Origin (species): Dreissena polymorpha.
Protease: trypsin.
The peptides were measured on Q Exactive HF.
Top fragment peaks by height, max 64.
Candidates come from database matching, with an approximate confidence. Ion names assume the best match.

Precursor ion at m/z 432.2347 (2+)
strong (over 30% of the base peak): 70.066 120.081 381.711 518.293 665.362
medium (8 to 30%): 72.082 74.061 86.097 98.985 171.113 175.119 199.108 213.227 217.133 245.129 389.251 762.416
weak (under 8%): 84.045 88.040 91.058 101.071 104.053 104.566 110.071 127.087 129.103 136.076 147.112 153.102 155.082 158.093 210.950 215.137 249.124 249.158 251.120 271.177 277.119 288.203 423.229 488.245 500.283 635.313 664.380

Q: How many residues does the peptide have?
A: 7 residues in total.

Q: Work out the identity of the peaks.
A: 175.119 y(1); 288.203 y(2); 389.251 y(3); 518.293 y(4); 665.362 y(5); 762.416 y(6); 381.711 y(6)^2; 199.108 b(2); 158.093 y(1)-NH3; 271.177 y(2)-NH3; 500.283 y(4)-H2O; 74.061 a(1); 171.113 a(2); 423.229 p-H2O^2; 215.137 int. TL; 217.133 int. PF-CO; 245.129 int. PF; 249.124 int. FE-CO; 277.119 int. FE; 70.066 imm(P); 84.045 imm(E-H2O); 86.097 imm(L/I); 120.081 imm(F)

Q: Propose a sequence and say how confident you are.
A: TPFETLR
P(correct): 99%

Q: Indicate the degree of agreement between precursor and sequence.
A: The error is 0.0 ppm, given a calculated m/z of 432.2347.